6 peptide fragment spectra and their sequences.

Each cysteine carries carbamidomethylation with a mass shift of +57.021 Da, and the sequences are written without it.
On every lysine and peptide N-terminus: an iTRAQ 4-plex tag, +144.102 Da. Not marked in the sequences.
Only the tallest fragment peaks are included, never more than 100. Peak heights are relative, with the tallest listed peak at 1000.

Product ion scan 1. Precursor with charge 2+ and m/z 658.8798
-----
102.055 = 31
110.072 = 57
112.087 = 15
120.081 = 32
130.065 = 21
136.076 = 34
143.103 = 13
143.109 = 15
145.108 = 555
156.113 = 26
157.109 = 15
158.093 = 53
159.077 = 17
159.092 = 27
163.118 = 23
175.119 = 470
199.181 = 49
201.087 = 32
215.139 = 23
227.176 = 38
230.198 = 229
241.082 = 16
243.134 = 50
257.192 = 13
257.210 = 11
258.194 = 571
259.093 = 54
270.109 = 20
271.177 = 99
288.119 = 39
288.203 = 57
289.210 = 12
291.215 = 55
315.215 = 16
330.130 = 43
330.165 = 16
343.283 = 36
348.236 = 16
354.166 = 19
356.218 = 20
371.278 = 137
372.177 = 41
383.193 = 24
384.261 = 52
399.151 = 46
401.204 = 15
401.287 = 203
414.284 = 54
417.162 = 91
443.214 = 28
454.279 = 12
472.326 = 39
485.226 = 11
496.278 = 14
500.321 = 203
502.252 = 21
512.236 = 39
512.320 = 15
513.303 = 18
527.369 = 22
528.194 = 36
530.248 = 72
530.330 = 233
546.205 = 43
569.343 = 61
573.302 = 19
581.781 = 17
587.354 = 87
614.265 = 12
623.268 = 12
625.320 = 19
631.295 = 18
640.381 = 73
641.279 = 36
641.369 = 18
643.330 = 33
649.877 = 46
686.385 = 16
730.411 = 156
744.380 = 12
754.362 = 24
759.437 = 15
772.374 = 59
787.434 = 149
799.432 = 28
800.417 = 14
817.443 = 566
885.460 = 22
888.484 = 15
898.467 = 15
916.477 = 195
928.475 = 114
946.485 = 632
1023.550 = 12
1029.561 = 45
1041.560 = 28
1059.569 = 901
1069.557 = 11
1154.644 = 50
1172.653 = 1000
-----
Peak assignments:
  102.06 imm E
  112.09 imm R-NH3
  145.11 whole tag
  157.11 y1-H2O
  158.09 y1-NH3
  159.08 internal SA
  175.12 y1
  199.18 internal LI-CO
  201.09 internal AE
  215.14 internal IE-CO
  227.18 internal LI
  230.20 a1
  241.08 internal EE-H2O
  243.13 internal IE
  258.19 b1
  259.09 internal EE
  270.11 internal ESA-H2O
  271.18 y2-NH3
  288.12 internal ESA
  288.20 y2
  330.13 internal AEE
  330.17 internal IES
  343.28 a2
  354.17 internal EEL-H2O
  356.22 internal ELI
  371.28 b2
  372.18 internal EEL
  384.26 y3-NH3
  401.20 internal IESA
  401.29 y3
  417.16 internal ESAE
  443.21 internal AEEL
  472.33 a3
  500.32 b3
  512.32 y4-H2O
  513.30 y4-NH3
  530.33 y4
  569.34 b4-H2O
  587.35 b4
  640.38 b5-H2O
  641.37 y5-H2O
  649.88 p-H2O 2+
  730.41 y6
  759.44 a6
  787.43 b6
  799.43 y7-H2O
  800.42 y7-NH3
  817.44 y7
  888.48 a7
  898.47 b7-H2O
  916.48 b7
  928.48 y8-H2O
  946.49 y8
  1029.56 b8
  1041.56 y9-H2O
  1059.57 y9
Match: LIESAEELIR
Estimated confidence: 0.99
Precursor mass error: -1.4 ppm

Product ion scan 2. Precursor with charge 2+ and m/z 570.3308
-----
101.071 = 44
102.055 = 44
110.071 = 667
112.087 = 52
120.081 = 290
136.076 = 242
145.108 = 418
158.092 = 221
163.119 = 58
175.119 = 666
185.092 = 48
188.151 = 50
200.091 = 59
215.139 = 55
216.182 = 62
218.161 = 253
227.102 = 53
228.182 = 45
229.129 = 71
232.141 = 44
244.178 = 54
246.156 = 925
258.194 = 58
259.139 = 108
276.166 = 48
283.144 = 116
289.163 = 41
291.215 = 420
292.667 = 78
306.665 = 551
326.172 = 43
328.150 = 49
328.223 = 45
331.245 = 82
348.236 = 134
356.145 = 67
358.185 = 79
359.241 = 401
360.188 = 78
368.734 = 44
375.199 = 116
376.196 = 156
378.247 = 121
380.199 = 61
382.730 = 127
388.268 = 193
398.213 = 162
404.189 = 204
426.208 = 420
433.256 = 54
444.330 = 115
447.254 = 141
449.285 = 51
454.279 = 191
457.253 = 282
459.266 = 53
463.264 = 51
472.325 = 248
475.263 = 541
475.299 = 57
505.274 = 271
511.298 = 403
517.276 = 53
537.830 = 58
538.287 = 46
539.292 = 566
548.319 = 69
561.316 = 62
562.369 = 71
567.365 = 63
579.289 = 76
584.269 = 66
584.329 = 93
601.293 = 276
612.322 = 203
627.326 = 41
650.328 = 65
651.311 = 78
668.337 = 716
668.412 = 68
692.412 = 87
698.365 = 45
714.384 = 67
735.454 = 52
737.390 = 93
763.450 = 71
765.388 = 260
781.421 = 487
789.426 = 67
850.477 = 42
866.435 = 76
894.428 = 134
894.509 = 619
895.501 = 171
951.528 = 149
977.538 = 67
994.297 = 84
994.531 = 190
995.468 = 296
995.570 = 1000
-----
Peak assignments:
  102.06 imm E
  145.11 whole tag
  218.16 a1
  246.16 b1
  291.22 y1
  331.25 a2
  359.24 b2
  444.33 a3
  472.33 b3
  475.30 y3-CH4SO
  539.29 y3
  650.33 y4-H2O
  651.31 y4-NH3
  668.34 y4
  781.42 y5
  894.51 y6
Match: TIIETM[+15.9949]K
Estimated confidence: 0.95
Precursor mass error: -3.6 ppm

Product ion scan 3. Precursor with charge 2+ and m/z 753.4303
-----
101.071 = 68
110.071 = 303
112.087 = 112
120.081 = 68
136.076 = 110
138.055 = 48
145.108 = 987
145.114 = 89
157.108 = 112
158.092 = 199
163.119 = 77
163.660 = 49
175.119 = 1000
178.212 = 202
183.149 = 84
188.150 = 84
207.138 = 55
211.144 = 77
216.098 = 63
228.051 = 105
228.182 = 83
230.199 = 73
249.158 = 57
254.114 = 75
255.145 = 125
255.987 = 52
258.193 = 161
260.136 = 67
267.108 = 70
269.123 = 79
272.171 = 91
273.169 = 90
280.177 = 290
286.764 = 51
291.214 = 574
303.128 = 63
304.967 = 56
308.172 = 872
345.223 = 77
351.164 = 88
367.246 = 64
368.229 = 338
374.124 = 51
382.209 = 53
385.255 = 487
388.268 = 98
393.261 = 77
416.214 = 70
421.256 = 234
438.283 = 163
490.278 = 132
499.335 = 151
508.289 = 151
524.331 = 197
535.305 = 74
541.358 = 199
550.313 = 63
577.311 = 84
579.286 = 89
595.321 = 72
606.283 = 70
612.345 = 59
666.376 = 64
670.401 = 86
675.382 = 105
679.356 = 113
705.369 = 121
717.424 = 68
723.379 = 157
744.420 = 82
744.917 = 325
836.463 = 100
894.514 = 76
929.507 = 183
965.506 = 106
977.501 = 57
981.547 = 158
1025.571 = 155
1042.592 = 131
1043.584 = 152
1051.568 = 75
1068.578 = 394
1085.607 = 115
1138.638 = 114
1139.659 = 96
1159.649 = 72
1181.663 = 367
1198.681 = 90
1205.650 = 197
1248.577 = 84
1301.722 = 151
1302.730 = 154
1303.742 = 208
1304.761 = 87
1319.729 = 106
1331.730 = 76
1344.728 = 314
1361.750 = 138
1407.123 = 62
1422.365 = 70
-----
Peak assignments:
  101.07 imm Q
  112.09 imm R-NH3
  136.08 imm Y
  145.11 whole tag
  157.11 y1-H2O
  158.09 y1-NH3
  175.12 y1
  183.15 internal PI-CO
  211.14 internal PI
  216.10 internal SQ
  280.18 a1
  303.13 internal SSQ
  308.17 b1
  367.25 y3-H2O
  368.23 y3-NH3
  385.26 y3
  393.26 a2
  416.21 internal ISSQ
  421.26 b2
  490.28 b3-H2O
  508.29 b3
  524.33 y4-NH3
  541.36 y4
  577.31 b4-H2O
  595.32 b4
  666.38 b10 2+
  670.40 y5
  705.37 b5-H2O
  723.38 b5
  744.42 p-H2O 2+
  744.92 p-NH3 2+
  836.46 b6
  894.51 y7-NH3
  965.51 b7
  981.55 y8-NH3
  1068.58 y9-NH3
  1085.61 y9
  1181.66 y10-NH3
  1198.68 y10
Match: YISSQIERPIR
Estimated confidence: 0.99
Precursor mass error: -1.5 ppm

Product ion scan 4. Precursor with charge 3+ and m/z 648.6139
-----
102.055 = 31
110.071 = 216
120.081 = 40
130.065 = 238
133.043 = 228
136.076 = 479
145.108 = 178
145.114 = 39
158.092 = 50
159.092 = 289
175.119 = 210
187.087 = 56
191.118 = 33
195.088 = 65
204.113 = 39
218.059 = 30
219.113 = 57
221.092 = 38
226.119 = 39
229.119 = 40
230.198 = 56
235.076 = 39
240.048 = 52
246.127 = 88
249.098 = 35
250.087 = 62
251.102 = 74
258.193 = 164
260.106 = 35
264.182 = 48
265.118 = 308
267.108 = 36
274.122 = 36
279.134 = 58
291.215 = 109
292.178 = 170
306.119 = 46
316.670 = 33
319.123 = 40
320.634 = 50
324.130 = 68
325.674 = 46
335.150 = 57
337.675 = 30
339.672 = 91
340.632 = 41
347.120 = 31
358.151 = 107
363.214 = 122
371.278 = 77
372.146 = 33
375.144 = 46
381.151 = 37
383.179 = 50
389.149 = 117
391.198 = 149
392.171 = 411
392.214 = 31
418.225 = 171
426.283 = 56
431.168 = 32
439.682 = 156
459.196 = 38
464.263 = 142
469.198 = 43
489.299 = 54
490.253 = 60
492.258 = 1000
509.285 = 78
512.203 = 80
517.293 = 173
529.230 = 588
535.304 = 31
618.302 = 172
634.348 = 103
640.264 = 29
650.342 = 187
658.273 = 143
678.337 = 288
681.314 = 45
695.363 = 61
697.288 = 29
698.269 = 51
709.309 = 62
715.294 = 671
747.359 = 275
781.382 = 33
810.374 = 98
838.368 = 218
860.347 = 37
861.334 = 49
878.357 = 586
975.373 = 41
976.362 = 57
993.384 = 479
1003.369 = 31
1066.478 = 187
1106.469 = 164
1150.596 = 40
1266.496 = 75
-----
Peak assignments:
  102.06 imm E
  110.07 imm H
  120.08 imm F
  133.04 imm C(cam)
  136.08 imm Y
  145.11 whole tag
  158.09 y1-NH3
  159.09 imm W
  175.12 y1
  195.09 internal HG
  218.06 internal GC
  221.09 internal YG
  229.12 internal LD
  246.13 internal CL-CO
  249.10 internal EH-H2O
  264.18 a1
  265.12 y4 2+
  267.11 internal EH
  274.12 internal CL
  292.18 b1
  306.12 internal GEH-H2O
  319.12 internal WC-CO
  320.63 y5-H2O 2+
  324.13 internal GEH
  335.15 y2
  347.12 internal WC
  358.15 y6 2+
  363.21 b2
  375.14 y3-NH3
  381.15 internal GEHG
  389.15 internal CLD
  392.17 y3
  431.17 y7-NH3 2+
  439.68 y7 2+
  464.26 a3
  492.26 b3
  512.20 y4-NH3
  529.23 y4
  640.26 y5-H2O
  650.34 a4
  658.27 y5
  678.34 b4
  697.29 y6-H2O
  698.27 y6-NH3
  715.29 y6
  810.37 a5
  838.37 b5
  860.35 y7-H2O
  861.33 y7-NH3
  878.36 y7
  975.37 y8-H2O
  976.36 y8-NH3
  993.38 y8
  1066.48 b7
  1106.47 y9
  1266.50 y10
Match: FAEWCLDYGEHGCR
Estimated confidence: 0.99
Precursor mass error: -0.7 ppm

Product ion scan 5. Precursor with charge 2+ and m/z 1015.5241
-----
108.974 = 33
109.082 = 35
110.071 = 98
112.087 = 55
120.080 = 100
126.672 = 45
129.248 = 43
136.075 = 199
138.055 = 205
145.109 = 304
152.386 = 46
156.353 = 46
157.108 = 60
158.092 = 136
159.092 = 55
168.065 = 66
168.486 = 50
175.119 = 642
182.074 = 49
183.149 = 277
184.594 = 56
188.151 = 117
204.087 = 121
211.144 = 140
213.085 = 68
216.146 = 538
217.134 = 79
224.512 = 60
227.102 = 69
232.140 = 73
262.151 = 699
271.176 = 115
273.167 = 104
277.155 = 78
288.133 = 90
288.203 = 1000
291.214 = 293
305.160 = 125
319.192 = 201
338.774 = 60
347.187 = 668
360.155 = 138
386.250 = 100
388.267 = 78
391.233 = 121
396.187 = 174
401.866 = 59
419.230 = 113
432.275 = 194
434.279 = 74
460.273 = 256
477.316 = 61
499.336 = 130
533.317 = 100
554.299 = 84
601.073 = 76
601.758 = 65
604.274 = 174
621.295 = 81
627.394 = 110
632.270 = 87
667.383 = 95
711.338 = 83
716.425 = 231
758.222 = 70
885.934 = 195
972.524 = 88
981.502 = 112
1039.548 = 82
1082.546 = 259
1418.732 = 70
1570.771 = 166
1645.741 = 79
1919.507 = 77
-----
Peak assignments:
  112.09 imm R-NH3
  136.08 imm Y
  145.11 whole tag
  157.11 y1-H2O
  158.09 y1-NH3
  175.12 y1
  183.15 internal LP-CO
  188.15 a1
  211.14 internal LP
  216.15 b1
  271.18 y2-NH3
  277.16 internal LY
  288.20 y2
  319.19 a2
  347.19 b2
  432.28 a3
  460.27 b3
  981.50 y9
  1082.55 y10
  1570.77 y14
Match: AMLPLYDTGSGTIYDLR
Estimated confidence: 0.90
Precursor mass error: +1.2 ppm

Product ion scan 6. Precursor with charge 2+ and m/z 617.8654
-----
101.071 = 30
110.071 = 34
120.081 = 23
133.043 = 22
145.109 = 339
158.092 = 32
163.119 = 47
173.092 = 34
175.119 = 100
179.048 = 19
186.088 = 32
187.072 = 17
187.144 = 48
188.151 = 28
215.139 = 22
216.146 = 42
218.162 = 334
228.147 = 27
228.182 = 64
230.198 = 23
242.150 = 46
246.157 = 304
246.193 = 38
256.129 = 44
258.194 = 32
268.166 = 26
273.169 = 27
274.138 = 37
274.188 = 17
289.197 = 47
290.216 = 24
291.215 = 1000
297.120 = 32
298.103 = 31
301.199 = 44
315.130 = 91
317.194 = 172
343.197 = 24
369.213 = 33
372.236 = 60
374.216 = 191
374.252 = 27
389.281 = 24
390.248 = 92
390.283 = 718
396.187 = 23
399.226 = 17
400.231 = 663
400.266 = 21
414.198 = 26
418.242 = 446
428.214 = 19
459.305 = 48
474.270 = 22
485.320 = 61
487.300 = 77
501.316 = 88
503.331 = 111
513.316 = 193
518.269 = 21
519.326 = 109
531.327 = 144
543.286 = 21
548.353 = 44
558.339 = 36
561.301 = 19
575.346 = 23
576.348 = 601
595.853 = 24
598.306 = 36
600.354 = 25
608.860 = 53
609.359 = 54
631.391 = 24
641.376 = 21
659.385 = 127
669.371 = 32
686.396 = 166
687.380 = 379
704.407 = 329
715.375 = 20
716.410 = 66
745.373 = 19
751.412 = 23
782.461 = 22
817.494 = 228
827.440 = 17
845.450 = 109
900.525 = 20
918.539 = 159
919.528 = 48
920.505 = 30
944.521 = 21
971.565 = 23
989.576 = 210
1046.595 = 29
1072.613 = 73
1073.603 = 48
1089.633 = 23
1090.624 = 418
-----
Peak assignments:
  101.07 imm Q
  145.11 whole tag
  158.09 internal QG-CO
  173.09 internal AT
  186.09 internal QG
  187.07 internal GE
  187.14 internal TI-CO
  215.14 internal TI
  218.16 a1
  242.15 internal IQ
  246.16 b1
  274.19 y1-NH3
  289.20 a2
  291.22 y1
  297.12 internal QGE-H2O
  315.13 internal QGE
  317.19 b2
  343.20 internal TIQ
  390.25 a3
  390.28 y2
  400.23 b3-H2O
  414.20 internal QGEV
  418.24 b3
  428.21 internal IQGE
  501.32 y3-H2O
  503.33 a4
  513.32 b4-H2O
  519.33 y3
  531.33 b4
  558.34 y4-H2O
  576.35 y4
  608.86 p-H2O 2+
  609.36 p-NH3 2+
  631.39 a5
  641.38 b5-H2O
  659.39 b5
  686.40 y5-H2O
  687.38 y5-NH3
  704.41 y5
  716.41 b6
  817.49 y6
  827.44 b7-H2O
  845.45 b7
  900.53 y7-H2O
  918.54 y7
  944.52 b8
  971.57 y8-H2O
  989.58 y8
Match: TATIQGEVK
Estimated confidence: 0.99
Precursor mass error: -0.8 ppm

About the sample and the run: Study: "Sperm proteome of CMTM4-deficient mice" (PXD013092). The material is from Mus musculus. Conditions of this sample: material: sperm; itraq mix: Cmtm4 knockout and wild type. The proteins underwent trypsin digestion. Instrument of acquisition: Q Exactive.